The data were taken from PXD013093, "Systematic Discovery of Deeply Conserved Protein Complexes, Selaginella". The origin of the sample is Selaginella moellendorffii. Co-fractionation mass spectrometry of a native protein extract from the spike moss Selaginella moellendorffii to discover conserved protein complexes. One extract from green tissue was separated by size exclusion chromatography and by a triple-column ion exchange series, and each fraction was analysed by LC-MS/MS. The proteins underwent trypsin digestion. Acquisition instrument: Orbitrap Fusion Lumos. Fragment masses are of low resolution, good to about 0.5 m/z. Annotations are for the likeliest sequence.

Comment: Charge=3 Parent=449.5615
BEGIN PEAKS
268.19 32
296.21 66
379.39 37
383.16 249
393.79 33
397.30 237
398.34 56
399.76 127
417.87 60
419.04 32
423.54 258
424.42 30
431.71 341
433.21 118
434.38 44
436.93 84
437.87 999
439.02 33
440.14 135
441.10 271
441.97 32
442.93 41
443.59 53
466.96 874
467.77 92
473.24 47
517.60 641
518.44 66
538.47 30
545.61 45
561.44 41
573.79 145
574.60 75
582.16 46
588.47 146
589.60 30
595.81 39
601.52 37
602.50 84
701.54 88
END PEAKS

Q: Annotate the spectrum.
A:
* 296.21 = b3-18
* 383.16 = y10^3
* 393.79 = b8^2
* 397.30 = b4-18
* 423.54 = y7^2
* 466.96 = y8^2
* 517.60 = y9^2
* 573.79 = y10^2

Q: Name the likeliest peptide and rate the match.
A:
1) EALTSAVNYHNK (firm)

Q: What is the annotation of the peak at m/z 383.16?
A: The peak at m/z 383.16 comes from y10^3, that is, the last 10 residues (LTSAVNYHNK), charge 3+.